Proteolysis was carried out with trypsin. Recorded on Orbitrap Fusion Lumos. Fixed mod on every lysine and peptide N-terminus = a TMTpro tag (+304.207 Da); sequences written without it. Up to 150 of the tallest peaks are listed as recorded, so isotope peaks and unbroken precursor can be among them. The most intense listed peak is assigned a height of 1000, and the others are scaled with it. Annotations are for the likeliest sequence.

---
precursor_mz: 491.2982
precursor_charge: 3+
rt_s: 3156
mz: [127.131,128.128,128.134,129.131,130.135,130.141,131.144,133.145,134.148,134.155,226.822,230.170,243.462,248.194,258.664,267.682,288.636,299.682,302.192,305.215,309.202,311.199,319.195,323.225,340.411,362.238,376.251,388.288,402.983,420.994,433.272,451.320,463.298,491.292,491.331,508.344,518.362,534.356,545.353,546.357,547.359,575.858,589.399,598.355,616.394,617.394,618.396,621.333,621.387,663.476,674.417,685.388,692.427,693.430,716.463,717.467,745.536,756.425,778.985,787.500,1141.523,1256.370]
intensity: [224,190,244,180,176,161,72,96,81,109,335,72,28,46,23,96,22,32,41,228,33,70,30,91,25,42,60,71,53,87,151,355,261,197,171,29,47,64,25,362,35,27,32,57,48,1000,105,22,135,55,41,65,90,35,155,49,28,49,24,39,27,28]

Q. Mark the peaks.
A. 451.32 [y1]; 598.36 [y2]; 299.68 [y2^2]; 685.39 [y3]; 756.43 [y4]; 376.25 [b1]; 433.27 [b2]; 546.36 [b3]; 617.39 [b4]; 716.46 [b5]; 787.50 [b6]; 534.36 [y2-64]; 267.68 [y2-64^2]; 621.39 [y3-64]; 692.43 [y4-64]; 518.36 [a3]; 589.40 [a4]; 305.22 [intact tag]; 127.13 [reporter]; 128.13 [reporter]; 128.13 [reporter]; 129.13 [reporter]; 130.14 [reporter]; 130.14 [reporter]; 131.14 [reporter]; 133.15 [reporter]; 134.15 [reporter]; 134.16 [reporter]; 547.36 [b3 isotope]; 618.40 [b4 isotope]; 693.43 [y4-64 isotope]; 717.47 [b5 isotope]

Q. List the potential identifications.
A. AGLAVASM(+15.99)K
P(correct): 0.99

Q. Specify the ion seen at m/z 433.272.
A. m/z 433.272 is identified as b2, representing the first 2 residues (AG), charge 1+.

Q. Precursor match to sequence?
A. +0.2 ppm, based on a calculated m/z of 491.2981.